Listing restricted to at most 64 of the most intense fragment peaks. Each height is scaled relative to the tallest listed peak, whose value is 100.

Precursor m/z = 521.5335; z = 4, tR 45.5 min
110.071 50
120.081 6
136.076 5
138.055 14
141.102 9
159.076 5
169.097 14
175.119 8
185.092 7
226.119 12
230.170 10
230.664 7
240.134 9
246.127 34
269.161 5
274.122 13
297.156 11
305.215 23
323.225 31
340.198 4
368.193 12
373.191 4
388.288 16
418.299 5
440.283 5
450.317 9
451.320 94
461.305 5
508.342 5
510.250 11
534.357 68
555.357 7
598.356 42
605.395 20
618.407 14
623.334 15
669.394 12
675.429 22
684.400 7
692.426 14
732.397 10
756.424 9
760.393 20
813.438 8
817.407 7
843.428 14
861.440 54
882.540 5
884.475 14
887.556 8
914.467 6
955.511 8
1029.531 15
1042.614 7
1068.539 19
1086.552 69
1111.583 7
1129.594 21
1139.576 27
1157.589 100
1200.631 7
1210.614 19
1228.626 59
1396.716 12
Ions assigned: {"110.071": "imm H", "141.102": "internal PA-CO", "159.076": "internal SA", "169.097": "internal PA", "226.119": "internal PAG", "246.127": "a2", "274.122": "b2", "297.156": "internal PAGA", "305.215": "tag ion", "368.193": "internal PAGAA", "373.191": "b3", "451.320": "y1", "510.250": "b4", "534.357": "y2-CH4SO", "598.356": "y2", "605.395": "y3-CH4SO", "623.334": "b5", "669.394": "y3", "692.426": "y4-CH4SO", "732.397": "a6", "756.424": "y4", "760.393": "b6", "843.428": "b7-H2O", "861.440": "b7", "1029.531": "b9", "1068.539": "b10-H2O", "1086.552": "b10", "1129.594": "a11", "1139.576": "b11-H2O", "1157.589": "b11", "1200.631": "a12", "1210.614": "b12-H2O", "1228.626": "b12", "1396.716": "b14-H2O"}
Candidate: C[+57.0215]IVHIHTPAGAAVSAM[+15.9949]K[+304.2071], 0.99
Modifications: carbamidomethylation on C1, oxidation on M16 and a TMTpro tag on K17
Error: +0.5 ppm
Share of listed intensity explained: 77%
Backbone bonds with an ion: 14 of 16
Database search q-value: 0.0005
Protein match: Alpha-adducin (Add1, Q63028)
Protein positions: 236-252
Taxon: Rattus norvegicus
Precursor neutral mass: 2082.105 Da

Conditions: Material from Rattus norvegicus was analysed. Conditions of this sample: material: hippocampus; time: young adult (8 weeks old at start); tmt mix: ethanol gavage and water gavage rats; fraction: 2. enzyme=trypsin. For these measurements the instrument was Q Exactive HF.